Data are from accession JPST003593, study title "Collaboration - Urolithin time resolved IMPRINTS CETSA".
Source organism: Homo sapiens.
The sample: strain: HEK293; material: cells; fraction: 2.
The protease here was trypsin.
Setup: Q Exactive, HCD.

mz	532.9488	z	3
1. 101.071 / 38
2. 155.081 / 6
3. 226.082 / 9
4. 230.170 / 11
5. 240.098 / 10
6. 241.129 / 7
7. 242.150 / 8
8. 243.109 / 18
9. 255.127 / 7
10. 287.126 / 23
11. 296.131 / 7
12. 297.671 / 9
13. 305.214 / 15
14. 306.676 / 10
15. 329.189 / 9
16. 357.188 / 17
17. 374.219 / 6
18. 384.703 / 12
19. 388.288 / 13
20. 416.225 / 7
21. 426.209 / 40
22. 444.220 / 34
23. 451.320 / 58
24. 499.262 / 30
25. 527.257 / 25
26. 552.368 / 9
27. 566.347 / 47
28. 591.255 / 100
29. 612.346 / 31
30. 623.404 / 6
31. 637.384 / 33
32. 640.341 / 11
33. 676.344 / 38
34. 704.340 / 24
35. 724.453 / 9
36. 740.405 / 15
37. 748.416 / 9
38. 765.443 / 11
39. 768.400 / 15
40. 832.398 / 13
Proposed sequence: RAESM(ox)LQQADK(tmtpro)
Certainty: 99%
Elemental formula: C59[13C]7H114N18[15N]2O23S
Theoretical neutral mass: 1595.8262 Da
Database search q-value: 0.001
Protein: Plastin-3 (PLS3, P13797)
Protein positions: 336-346
Species: Homo sapiens
Neutral mass: 1595.825 Da
Order taken from the database: R1-E3
Explained peaks:
mz,ion
101.071,Imm-Q
242.150,int(LQ)
287.126,b5-H2O++
296.131,b5++
305.214,tag ion
329.189,a3
357.188,b3
374.219,y4-H2O++
416.225,a4
426.209,b4-H2O
444.220,b4
451.320,y1
527.257,b5-CH4SO
566.347,y2
591.255,b5
637.384,y3
640.341,b6-CH4SO
676.344,y9-H2O++
704.340,b6
748.416,y4-NH3
765.443,y4
768.400,b7-CH4SO
832.398,b7